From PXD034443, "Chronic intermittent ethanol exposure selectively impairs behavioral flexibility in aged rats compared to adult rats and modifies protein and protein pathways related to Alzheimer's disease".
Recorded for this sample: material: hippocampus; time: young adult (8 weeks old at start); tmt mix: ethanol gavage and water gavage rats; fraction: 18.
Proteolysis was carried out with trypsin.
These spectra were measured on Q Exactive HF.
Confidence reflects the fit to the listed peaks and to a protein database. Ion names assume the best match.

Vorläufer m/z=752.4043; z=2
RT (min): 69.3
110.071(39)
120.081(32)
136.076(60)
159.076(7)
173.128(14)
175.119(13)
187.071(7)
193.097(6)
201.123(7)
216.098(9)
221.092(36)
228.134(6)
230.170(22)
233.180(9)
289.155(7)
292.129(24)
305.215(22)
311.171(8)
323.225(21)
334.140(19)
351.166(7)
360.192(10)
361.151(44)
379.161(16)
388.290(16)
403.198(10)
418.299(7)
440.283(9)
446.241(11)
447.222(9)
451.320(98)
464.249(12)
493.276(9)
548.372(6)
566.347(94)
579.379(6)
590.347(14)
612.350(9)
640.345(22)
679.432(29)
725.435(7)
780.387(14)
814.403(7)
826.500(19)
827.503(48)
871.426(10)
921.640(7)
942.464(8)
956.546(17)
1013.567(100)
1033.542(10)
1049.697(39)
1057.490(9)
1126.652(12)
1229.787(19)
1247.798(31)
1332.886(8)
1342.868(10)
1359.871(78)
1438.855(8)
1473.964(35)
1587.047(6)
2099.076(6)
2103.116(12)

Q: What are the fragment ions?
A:
- 451.320: y1
- 566.347: y2
- 679.432: y3
- 826.500: y4
- 221.092: b2
- 292.129: b3
- 379.161: b4
- 361.151: b4-H2O
- 193.097: a2
- 351.166: a4
- 216.098: internal GAS
- 334.140: internal GEF
- 447.222: internal IGEF
- 120.081: F immonium
- 136.076: Y immonium
- 305.215: tag ion

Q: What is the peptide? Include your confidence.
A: YGASIGEFIDK(tmtpro) (99%)

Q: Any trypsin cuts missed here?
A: It has none.

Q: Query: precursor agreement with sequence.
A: The error is -0.1 ppm relative to the theoretical m/z of 752.4044.

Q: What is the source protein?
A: ATP synthase peripheral stalk subunit b, mitochondrial (Atp5pb, P19511), residues 116 to 126.

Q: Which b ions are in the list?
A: b2, b3 and b4.